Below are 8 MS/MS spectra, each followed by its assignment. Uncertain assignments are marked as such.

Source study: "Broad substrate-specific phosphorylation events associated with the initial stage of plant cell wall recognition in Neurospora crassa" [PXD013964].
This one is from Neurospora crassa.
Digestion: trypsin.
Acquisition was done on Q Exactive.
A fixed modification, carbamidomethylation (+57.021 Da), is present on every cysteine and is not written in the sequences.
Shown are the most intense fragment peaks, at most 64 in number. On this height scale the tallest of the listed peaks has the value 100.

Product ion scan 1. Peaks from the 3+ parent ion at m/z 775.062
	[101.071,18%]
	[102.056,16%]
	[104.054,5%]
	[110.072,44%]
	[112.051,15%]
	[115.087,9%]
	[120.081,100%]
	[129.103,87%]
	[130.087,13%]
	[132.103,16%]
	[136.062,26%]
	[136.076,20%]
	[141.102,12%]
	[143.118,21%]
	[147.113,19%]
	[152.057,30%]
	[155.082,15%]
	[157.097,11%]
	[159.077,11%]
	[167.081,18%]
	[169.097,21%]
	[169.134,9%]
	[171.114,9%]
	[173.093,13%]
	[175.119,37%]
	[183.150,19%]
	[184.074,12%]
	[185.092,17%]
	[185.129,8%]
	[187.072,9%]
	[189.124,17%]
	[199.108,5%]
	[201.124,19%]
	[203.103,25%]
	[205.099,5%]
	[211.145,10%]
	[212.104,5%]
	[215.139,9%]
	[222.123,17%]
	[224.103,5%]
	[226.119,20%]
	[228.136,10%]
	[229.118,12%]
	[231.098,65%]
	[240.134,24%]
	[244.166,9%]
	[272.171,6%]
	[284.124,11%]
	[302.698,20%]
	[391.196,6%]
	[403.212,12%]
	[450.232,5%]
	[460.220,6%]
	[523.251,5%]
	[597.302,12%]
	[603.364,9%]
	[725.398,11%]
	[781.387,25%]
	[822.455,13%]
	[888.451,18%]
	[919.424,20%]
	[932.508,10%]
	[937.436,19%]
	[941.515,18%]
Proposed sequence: TELPPRLPLSALSS[Phospho]PSFTSSR
Match confidence: fair, 65%
Competing matches: TELPPRLPLSALS[Phospho]SPSFTSSR - speculative, 15%; TELPPRLPLS[Phospho]ALSSPSFTSSR - speculative, 10%
From protein: DUF4045 domain-containing protein (NCU00219, Q7RXK8)
Neutral mass: 2322.164 Da
Ion assignments (top candidate): 175.12 [y1]; 450.23 [y4]; 597.30 [y5]; 781.39 [y7]; 391.20 [y7++]; 231.10 [b2]; 937.44 [y9-H3PO4]; 941.52 [y18-H3PO4++]; 203.10 [a2]; 102.06 [Imm-E]; 120.08 [Imm-F]

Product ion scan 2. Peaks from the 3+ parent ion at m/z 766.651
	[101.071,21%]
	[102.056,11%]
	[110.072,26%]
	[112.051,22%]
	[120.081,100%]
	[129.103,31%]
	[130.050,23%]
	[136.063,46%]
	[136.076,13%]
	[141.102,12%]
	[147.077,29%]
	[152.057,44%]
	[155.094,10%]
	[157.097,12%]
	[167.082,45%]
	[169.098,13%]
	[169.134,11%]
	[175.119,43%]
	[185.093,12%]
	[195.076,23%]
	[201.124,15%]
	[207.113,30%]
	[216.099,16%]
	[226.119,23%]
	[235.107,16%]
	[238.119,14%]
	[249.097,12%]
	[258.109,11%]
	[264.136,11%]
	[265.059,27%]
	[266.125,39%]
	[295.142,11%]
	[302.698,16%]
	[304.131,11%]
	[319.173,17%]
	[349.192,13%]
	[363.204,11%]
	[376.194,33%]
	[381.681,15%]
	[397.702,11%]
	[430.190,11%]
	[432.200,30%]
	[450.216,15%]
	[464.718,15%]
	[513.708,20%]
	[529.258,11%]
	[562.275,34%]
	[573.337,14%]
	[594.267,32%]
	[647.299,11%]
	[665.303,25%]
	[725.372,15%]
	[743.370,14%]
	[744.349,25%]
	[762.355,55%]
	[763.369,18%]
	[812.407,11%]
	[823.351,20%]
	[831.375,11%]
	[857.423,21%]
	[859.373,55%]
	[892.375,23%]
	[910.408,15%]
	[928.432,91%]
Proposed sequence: HQPS[Phospho]PPVSFSQPS[Phospho]PAGSMGSR
Match confidence: firm, 99%
Elemental formula: C91H142N28O36P2S
From protein: Nudix hydrolase domain-containing protein (NCU07889, Q7SB05)
Neutral mass: 2296.931 Da
Ion assignments: 175.12 [y1]; 319.17 [y3]; 450.22 [y4]; 594.27 [y6]; 665.30 [y7]; 762.36 [y8]; 381.68 [y8++]; 513.71 [y10++]; 266.13 [b2]; 823.35 [b7]; 647.30 [y7-H2O]; 744.35 [y8-H2O]; 831.38 [y9-H3PO4]; 928.43 [y10-H3PO4]; 464.72 [y10-H3PO4++]; 249.10 [b2-NH3]; 432.20 [b4-H3PO4]; 725.37 [b7-H3PO4]; 812.41 [b8-H3PO4]; 892.38 [b8-H2O]; 141.10 [int(PA-CO)]; 169.10 [int(PA)]; 207.11 [int(SF-CO)]; 216.10 [int(SQ)]; 226.12 [int(QP)]; 235.11 [int(SF)]; 265.06 [int(PS[Phospho])]; 101.07 [Imm-Q]; 110.07 [Imm-H]; 120.08 [Imm-F]

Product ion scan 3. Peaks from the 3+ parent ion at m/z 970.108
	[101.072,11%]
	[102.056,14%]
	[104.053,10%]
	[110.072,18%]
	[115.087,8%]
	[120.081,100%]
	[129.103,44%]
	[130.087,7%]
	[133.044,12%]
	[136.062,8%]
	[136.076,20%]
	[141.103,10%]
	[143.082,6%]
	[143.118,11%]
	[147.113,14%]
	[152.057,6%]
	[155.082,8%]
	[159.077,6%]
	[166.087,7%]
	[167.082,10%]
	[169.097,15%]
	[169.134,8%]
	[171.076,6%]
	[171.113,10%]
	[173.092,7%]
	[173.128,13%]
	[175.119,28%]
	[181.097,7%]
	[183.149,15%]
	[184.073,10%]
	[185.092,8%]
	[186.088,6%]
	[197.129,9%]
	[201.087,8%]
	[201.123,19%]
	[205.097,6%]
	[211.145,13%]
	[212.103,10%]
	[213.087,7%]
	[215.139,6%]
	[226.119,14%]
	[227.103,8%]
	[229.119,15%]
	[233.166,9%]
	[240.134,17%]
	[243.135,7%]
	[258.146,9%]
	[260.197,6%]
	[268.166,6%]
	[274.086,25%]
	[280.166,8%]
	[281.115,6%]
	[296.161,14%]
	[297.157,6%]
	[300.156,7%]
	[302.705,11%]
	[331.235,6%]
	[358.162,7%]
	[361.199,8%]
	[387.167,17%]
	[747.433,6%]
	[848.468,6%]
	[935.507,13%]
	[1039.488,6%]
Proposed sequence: [Acetyl]-ACIIDKFS[Phospho]DDESDLELSTSTLDALK
Match confidence: tentative, 45%
Competing matches: [Acetyl]-ACIIDKFSDDES[Phospho]DLELSTSTLDALK - tentative, 40%
From protein: Protein-lysine N-methyltransferase EFM5 (EFM5, Q7S4V4)
Neutral mass: 2907.302 Da
Ion assignments (top candidate): 147.11 [y1]; 260.20 [y2]; 331.24 [y3]; 747.43 [y7]; 848.47 [y8]; 935.51 [y9]; 274.09 [b2]; 387.17 [b3]; 129.10 [y1-H2O]; 130.09 [y1-NH3]; 300.16 [int(LDA)]; 358.16 [int(DLE)]; 102.06 [Imm-E]; 120.08 [Imm-F]; 133.04 [Imm-C(cam)]

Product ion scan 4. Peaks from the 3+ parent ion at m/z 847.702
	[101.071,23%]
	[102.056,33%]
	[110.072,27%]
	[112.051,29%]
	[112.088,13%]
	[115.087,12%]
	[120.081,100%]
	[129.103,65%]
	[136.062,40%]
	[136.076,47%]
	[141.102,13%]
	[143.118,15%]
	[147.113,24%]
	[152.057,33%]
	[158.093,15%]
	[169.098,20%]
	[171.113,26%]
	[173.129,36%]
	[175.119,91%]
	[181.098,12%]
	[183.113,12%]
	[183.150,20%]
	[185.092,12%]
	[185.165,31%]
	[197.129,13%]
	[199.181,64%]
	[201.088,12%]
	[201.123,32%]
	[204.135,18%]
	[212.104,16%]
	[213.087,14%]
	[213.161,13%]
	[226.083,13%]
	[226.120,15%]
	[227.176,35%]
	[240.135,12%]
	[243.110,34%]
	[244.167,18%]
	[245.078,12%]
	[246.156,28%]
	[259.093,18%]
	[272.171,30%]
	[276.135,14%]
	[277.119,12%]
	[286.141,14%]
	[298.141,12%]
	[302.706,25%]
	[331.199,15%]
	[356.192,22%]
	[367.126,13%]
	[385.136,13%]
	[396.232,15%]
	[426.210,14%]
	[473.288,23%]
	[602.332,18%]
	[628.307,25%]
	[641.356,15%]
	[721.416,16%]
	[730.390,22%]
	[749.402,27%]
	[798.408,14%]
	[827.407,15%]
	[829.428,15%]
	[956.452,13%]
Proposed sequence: ILEDGTEELGDLS[Phospho]DEDGAENLAR
Match confidence: good, 85%
Elemental formula: C100H162N27O48P
From protein: Dynactin subunit (NCU16400, V5IQ39)
Neutral mass: 2540.084 Da
Ion assignments: 175.12 [y1]; 246.16 [y2]; 473.29 [y4]; 602.33 [y5]; 730.39 [y7]; 227.18 [b2]; 158.09 [y1-NH3]; 827.41 [y8-H2O]; 956.45 [y9-H2O]; 199.18 [a2]; 286.14 [int(LGD)]; 102.06 [Imm-E]; 112.09 [Imm-R-NH3]

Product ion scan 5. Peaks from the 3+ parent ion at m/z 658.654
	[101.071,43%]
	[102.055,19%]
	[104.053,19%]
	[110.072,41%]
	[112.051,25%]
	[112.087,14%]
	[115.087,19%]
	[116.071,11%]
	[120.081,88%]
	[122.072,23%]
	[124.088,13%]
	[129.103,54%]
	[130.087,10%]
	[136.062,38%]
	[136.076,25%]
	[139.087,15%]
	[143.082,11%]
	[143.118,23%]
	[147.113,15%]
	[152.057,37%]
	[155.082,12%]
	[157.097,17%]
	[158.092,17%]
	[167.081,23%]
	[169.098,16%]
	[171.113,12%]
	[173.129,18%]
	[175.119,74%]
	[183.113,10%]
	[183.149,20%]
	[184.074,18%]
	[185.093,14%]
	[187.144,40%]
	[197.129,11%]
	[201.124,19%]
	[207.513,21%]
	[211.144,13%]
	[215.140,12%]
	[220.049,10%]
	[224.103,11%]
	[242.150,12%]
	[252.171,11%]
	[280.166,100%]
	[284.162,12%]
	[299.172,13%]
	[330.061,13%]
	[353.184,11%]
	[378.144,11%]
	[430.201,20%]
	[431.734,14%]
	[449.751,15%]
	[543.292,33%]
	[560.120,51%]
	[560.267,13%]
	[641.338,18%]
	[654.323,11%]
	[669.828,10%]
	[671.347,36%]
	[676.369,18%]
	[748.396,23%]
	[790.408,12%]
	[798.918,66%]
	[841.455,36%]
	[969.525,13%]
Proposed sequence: S[Phospho]PLTGSPLWASRPSPANR
Match confidence: good, 90%
Elemental formula: C83H133N26O28P
From protein: Uncharacterized protein (NCU08709, Q1K8W1)
Neutral mass: 1972.940 Da
Ion assignments: 175.12 [y1]; 641.34 [y6]; 676.37 [y12++]; 748.40 [y14++]; 798.92 [y15++]; 378.14 [b3]; 158.09 [y1-NH3]; 790.41 [y15-NH3++]; 167.08 [b2-H3PO4]; 280.17 [b3-H3PO4]; 353.18 [int(PSPA)]; 112.09 [Imm-R-NH3]

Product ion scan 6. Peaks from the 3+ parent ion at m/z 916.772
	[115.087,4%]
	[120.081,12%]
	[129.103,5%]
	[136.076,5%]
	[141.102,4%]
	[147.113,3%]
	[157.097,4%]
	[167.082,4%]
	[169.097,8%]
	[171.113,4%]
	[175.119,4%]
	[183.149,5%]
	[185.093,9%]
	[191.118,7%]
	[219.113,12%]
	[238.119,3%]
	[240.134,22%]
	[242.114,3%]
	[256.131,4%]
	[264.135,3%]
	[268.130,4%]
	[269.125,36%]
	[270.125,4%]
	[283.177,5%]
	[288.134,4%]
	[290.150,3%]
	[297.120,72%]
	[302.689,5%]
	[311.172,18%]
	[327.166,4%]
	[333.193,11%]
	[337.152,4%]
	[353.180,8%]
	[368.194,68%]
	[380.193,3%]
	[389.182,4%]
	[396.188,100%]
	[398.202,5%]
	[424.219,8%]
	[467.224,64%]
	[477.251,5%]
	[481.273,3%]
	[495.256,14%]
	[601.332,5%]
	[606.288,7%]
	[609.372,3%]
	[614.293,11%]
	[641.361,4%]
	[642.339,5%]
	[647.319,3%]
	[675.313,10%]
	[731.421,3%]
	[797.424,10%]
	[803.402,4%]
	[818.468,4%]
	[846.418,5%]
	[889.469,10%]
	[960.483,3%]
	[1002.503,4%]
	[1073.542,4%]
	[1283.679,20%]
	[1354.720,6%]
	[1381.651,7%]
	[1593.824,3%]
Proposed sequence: [Gln->pyro-Glu]-QGGAVAFASTPSPAAAPIAAQKS[Phospho]GSEWK
Match confidence: good, 90%
Competing matches: [Gln->pyro-Glu]-QGGAVAFASTPSPAAAPIAAQKSGS[Phospho]EWK - speculative, 5%
Elemental formula: C119H183N32O41P
From protein: Actin binding protein (NCU10073, Q7S016)
Neutral mass: 2747.294 Da
Ion assignments (top candidate): 147.11 [y1]; 333.19 [y2]; 606.29 [y5]; 1381.65 [y12]; 846.42 [y16++]; 297.12 [b4]; 396.19 [b5]; 467.22 [b6]; 614.29 [b7]; 129.10 [y1-H2O]; 675.31 [y6-H3PO4]; 803.40 [y7-H3PO4]; 1002.50 [y9-H3PO4]; 1073.54 [y10-H3PO4]; 1283.68 [y12-H3PO4]; 642.34 [y12-H3PO4++]; 1354.72 [y13-H3PO4]; 797.42 [y16-H3PO4++]; 889.47 [y18-H3PO4++]; 269.13 [a4]; 368.19 [a5]; 141.10 [int(PA-CO)]; 157.10 [int(PS-CO)]; 167.08 [int(PS-H2O)]; 169.10 [int(PA)]; 171.11 [int(AV)]; 185.09 [int(PS)]; 191.12 [int(AF-CO)]; 219.11 [int(AF)]; 238.12 [int(SPA-H2O)]; 240.13 [int(PAA)]; 256.13 [int(SPA)]; 290.15 [int(AFA)]; 311.17 [int(PAAA)]; 327.17 [int(SPAA)]; 353.18 [int(PSPA)]; 424.22 [int(PSPAA)]; 495.26 [int(PSPAAA)]; 609.37 [int(PIAAQK)]; 120.08 [Imm-F]

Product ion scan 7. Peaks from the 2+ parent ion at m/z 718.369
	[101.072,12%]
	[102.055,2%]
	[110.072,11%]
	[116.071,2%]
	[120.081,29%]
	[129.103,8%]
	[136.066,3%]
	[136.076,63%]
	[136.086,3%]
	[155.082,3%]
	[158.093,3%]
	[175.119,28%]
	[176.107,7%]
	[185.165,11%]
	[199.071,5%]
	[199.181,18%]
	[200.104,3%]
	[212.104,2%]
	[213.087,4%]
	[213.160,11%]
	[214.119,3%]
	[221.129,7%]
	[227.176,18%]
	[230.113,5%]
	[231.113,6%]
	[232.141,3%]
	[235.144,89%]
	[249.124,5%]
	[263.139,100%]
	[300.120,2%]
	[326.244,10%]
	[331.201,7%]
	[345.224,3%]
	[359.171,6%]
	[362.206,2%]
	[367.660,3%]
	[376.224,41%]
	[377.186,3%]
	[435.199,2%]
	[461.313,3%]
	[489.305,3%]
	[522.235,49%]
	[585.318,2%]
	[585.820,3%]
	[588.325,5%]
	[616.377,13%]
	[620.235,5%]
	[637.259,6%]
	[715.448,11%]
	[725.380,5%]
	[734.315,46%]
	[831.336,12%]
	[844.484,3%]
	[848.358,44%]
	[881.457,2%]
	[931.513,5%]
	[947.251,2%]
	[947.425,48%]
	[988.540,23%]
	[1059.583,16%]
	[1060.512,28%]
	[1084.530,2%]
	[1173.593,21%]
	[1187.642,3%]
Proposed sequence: YVLLVNPDSMER
Match confidence: firm, 99%
Elemental formula: C63H102N16O20S
From protein: Phosphoribosylformylglycinamidine synthase (NCU08685, Q7S8V0)
Neutral mass: 1434.723 Da
Ion assignments: 175.12 [y1]; 435.20 [y3]; 522.24 [y4]; 637.26 [y5]; 734.32 [y6]; 367.66 [y6++]; 848.36 [y7]; 947.43 [y8]; 1060.51 [y9]; 1173.59 [y10]; 263.14 [b2]; 376.22 [b3]; 489.31 [b4]; 158.09 [y1-NH3]; 620.24 [y5-NH3]; 831.34 [y7-NH3]; 235.14 [a2]; 461.31 [a4]; 185.17 [int(VL-CO)]; 199.18 [int(LL-CO)]; 212.10 [int(NP)]; 213.09 [int(PD)]; 213.16 [int(VL)]; 214.12 [int(VN)]; 227.18 [int(LL)]; 300.12 [int(PDS)]; 326.24 [int(VLL)]; 102.06 [Imm-E]; 136.08 [Imm-Y]

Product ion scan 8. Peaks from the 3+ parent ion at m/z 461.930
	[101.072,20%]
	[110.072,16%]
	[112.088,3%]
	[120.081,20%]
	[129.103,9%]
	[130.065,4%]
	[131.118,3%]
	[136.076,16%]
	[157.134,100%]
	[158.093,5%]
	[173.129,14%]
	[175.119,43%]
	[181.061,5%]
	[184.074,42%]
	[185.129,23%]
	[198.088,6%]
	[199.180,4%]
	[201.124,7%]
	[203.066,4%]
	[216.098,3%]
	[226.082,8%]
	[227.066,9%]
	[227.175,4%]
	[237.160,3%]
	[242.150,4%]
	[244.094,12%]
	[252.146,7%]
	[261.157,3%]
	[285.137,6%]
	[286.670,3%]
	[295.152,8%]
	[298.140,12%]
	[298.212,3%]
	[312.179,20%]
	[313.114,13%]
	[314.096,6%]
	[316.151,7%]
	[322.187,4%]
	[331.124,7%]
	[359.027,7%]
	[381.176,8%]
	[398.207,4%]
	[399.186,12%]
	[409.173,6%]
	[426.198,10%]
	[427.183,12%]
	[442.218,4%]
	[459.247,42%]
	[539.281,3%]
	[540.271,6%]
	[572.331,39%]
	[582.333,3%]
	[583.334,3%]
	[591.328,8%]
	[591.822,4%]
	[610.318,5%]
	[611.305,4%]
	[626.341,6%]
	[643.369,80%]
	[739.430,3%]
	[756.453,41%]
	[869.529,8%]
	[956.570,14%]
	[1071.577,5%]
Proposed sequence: ALQDSLLALFHR
Match confidence: firm, 99%
Elemental formula: C63H102N18O17
From protein: BZIP transcription factor (NCU00805, Q7SCT7)
Neutral mass: 1382.768 Da
Ion assignments: 175.12 [y1]; 312.18 [y2]; 459.25 [y3]; 572.33 [y4]; 286.67 [y4++]; 643.37 [y5]; 322.19 [y5++]; 756.45 [y6]; 869.53 [y7]; 956.57 [y8]; 185.13 [b2]; 158.09 [y1-NH3]; 295.15 [y2-NH3]; 442.22 [y3-NH3]; 626.34 [y5-NH3]; 739.43 [y6-NH3]; 591.33 [y10-H2O++]; 591.82 [y10-NH3++]; 610.32 [b6-H2O]; 611.31 [b6-NH3]; 157.13 [a2]; 173.13 [int(SL-CO)]; 199.18 [int(LL-CO)]; 201.12 [int(SL)]; 203.07 [int(DS)]; 216.10 [int(QD-CO)]; 227.18 [int(LL)]; 242.15 [int(LQ)]; 244.09 [int(QD)]; 285.14 [int(FH)]; 298.14 [int(DSL-H2O)]; 298.21 [int(LLA)]; 313.11 [int(QDS-H2O)]; 316.15 [int(DSL)]; 331.12 [int(QDS)]; 101.07 [Imm-Q]; 110.07 [Imm-H]; 112.09 [Imm-R-NH3]; 120.08 [Imm-F]